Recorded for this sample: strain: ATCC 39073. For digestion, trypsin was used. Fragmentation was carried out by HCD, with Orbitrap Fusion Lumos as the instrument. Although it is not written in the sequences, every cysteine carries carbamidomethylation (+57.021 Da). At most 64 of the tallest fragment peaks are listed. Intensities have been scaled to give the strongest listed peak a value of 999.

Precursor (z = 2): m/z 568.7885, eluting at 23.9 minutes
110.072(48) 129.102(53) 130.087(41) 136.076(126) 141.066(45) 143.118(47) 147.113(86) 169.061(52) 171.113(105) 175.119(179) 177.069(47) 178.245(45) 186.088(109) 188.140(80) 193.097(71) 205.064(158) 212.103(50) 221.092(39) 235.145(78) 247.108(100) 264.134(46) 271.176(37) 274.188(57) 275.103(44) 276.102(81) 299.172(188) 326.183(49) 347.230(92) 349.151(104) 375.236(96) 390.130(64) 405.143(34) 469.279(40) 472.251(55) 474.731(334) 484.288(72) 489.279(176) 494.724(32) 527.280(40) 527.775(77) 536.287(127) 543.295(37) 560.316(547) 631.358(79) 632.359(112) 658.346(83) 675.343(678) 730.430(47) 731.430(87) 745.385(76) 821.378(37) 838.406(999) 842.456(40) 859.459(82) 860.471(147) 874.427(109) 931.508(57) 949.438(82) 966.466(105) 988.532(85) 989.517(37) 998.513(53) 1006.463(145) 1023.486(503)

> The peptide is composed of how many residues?
10 amino acid residues.

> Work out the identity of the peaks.
175.119 → y1 +R
274.188 → y2 +V
375.236 → y3 +T
489.279 → y4 +N
560.316 → y5 +A
675.343 → y6 +D
838.406 → y7 +Y
966.466 → y8 +Q
1023.486 → y9 +G
171.113 → b2 +LG
299.172 → b3 +Q
472.251 → y4-NH3
543.295 → y5-NH3
821.378 → y7-NH3
949.438 → y8-NH3
474.731 → y8-H2O^2+
1006.463 → y9-NH3
143.118 → a2
271.176 → a3
186.088 → internal GQ
349.151 → internal GQY
136.076 → immonium Y

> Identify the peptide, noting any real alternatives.
1. LGQYDANTVR: confident
Probably mixed in: M[+15.9949]GAEVFHSLK (2+), giving y1 147.113, b2 205.064, b3 276.102, y3 347.230, b4 405.143, y4 484.288, y5 631.358, y6 730.430